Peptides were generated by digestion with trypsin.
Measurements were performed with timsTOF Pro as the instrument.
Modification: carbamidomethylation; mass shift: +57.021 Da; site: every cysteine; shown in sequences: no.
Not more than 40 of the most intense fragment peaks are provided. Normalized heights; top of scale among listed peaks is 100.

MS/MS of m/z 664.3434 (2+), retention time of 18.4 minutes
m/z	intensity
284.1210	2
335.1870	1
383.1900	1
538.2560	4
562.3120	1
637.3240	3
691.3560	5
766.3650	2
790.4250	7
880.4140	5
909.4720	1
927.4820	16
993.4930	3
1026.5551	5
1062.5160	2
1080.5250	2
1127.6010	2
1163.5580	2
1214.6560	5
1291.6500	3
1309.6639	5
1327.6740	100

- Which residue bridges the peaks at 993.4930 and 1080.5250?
  Taking the difference yields 87.0320, in agreement with serine (S), residue mass 87.0320.

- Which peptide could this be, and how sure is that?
  [Acetyl]-ASTVHVENISTK (prob. 99%)

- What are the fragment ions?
  335.1870 is y3 | 562.3120 is y5 | 691.3560 is y6 | 790.4250 is y7 | 927.4820 is y8 | 1026.5551 is y9 | 1127.6010 is y10 | 538.2560 is b5 | 637.3240 is b6 | 766.3650 is b7 | 880.4140 is b8 | 993.4930 is b9 | 1080.5250 is b10 | 909.4720 is y8-18 | 284.1210 is b3-18 | 383.1900 is b4-18 | 1062.5160 is b10-18 | 1163.5580 is b11-18 | 1327.6740 is prec

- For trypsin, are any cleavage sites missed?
  The peptide contains none.

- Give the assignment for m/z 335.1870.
  The peak at m/z 335.1870 is assigned to y3, which represents the last 3 residues (STK), charge 1+.

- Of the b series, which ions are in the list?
  b5, b6, b7, b8, b9 and b10.